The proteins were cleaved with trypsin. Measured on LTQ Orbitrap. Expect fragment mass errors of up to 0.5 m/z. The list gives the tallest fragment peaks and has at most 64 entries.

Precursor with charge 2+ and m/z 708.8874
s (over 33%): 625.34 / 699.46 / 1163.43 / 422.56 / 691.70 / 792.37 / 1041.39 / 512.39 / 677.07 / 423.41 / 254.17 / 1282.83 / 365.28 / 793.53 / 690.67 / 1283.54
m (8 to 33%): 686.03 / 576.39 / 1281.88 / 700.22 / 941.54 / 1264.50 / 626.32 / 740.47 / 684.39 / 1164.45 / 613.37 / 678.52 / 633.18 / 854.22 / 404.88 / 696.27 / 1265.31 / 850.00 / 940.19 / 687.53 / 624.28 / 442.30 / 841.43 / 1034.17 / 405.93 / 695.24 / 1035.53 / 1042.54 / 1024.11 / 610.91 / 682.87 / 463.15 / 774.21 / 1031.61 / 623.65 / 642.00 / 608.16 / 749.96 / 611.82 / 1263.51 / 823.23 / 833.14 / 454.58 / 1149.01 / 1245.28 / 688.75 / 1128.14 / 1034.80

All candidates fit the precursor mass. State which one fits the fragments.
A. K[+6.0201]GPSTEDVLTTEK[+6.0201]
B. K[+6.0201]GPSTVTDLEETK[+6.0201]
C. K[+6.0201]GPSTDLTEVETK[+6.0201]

Answer: B
For the b and y ions, the match counts are 11 for A, 18 for B and 12 for C.

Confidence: confident
Fragment annotation:
254.17  y2
512.39  y4
576.39  b6
613.37  y11²⁺
625.34  y5
626.32  y5 M+1
642.00  y12²⁺
699.46  precursor-H2O²⁺
740.47  y6
792.37  b8
793.53  b8 M+1
841.43  y7
1041.39  y9
1042.54  y9 M+1
1163.43  b11
1164.45  b11 M+1
1264.50  b12
1265.31  b12 M+1
1282.83  y12